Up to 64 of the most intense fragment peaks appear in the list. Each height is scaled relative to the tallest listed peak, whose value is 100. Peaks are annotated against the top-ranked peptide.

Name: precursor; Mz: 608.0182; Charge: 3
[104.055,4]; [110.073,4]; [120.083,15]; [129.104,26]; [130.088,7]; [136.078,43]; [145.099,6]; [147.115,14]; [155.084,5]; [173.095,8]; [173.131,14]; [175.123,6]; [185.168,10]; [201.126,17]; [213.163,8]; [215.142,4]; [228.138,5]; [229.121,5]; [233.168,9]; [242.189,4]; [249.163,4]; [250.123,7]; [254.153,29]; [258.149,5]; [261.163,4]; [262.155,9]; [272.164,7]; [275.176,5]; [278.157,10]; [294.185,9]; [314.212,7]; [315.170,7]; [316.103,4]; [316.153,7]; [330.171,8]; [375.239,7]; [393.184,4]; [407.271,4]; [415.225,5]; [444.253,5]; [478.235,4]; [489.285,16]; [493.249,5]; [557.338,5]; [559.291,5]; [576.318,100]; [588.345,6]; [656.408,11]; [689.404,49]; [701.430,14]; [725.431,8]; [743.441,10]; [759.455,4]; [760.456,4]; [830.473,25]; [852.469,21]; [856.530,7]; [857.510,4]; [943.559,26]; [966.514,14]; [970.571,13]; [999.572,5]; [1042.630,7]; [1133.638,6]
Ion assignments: 175.12 y(1) +R | 262.16 y(2) +S | 375.24 y(3) +L | 489.29 y(4) +N | 576.32 y(5) +S | 689.40 y(6) +L | 852.47 y(7) +Y | 966.51 y(8) +N | 242.19 b(2) +LK | 444.25 b(4) +SD | 557.34 b(5) +L | 656.41 b(6) +V | 743.44 b(7) +S | 856.53 b(8) +L | 970.57 b(9) +N | 1133.64 b(10) +Y | 559.29 y(5)-NH3 | 725.43 b(7)-H2O | 173.13 internal-SL-CO | 185.17 internal-LV-CO | 201.13 internal-SL | 213.16 internal-LV | 228.14 internal-LN | 229.12 internal-DL | 315.17 internal-SLN | 316.15 internal-SDL | 415.23 internal-SDLV | 478.24 internal-SLNY | 136.08 Y immonium
Rank 1: LKSDLVSLNYLSNLSR
Probability correct: 0.99
Mods: none; Formula: C80H136N22O26; Precursor mass error: +18.2 ppm; Intensity explained: 58%; Bonds covered: 13 of 15; From protein: Mga helix-turn-helix domain-containing protein (CKN69_06380, A0A2R8A2X8); Protein's organism: Carnobacterium divergens; Neutral mass: 1821.033 Da

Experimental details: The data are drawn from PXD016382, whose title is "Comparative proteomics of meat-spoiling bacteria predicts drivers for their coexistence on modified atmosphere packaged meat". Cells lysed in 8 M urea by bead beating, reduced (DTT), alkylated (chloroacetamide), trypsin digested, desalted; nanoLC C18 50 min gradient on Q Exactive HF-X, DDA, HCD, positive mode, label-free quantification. Conditions of this sample: material: bacterial cells; medium: meat simulation medium; time: exponential growth phase. Digestion of the proteins employed trypsin. Acquisition: HCD on Q Exactive HF-X.